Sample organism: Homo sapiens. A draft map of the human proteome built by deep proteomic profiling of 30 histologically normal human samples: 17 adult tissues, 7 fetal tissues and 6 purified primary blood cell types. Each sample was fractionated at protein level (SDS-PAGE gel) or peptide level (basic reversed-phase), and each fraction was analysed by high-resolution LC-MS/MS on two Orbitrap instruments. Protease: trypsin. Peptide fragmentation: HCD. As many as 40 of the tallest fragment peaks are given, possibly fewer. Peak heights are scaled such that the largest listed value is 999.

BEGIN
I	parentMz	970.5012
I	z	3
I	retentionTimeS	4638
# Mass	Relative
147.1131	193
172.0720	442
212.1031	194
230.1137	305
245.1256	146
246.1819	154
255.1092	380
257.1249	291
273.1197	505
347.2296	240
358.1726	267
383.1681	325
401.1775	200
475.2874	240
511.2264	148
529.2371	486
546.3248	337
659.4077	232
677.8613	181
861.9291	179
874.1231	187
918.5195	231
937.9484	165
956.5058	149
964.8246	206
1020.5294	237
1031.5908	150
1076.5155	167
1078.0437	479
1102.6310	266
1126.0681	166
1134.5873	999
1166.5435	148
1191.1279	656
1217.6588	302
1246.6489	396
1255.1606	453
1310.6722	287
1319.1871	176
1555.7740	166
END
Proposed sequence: [+43.0058]-GATQQILDEAERSLHDALC[+57.0215]VLAQTVK, 0.99
Theoretical neutral mass: 2908.4713 Da; Precursor error: +3.6 ppm; Bond coverage: 18 of 25; Source protein: T-complex protein 1 subunit beta (CCT2, P78371); Location: 377-402; Protein's organism: Homo sapiens; Residues whose order the peaks leave open: G1-A2, E9-L14, L18-C19
What each peak is:
147.11: y1
172.07: b2
212.10: internal TQ-H2O
230.11: internal TQ
245.13: a3
246.18: y2
255.11: b3-H2O
257.12: internal QQ
273.12: b3
347.23: y3
358.17: internal TQQ
383.17: b4-H2O
401.18: b4
475.29: y4
511.23: b5-H2O
529.24: b5
546.32: y5
659.41: y6
677.86: y12²⁺
964.82: prec-NH3³⁺
1020.53: y18²⁺
1031.59: y9
1076.52: b19²⁺
1078.04: y19²⁺
1102.63: y10
1126.07: y20-NH3²⁺
1134.59: y20²⁺
1191.13: y21²⁺
1217.66: y11
1246.65: y22-NH3²⁺
1255.16: y22²⁺
1310.67: y23-NH3²⁺
1319.19: y23²⁺
1555.77: b14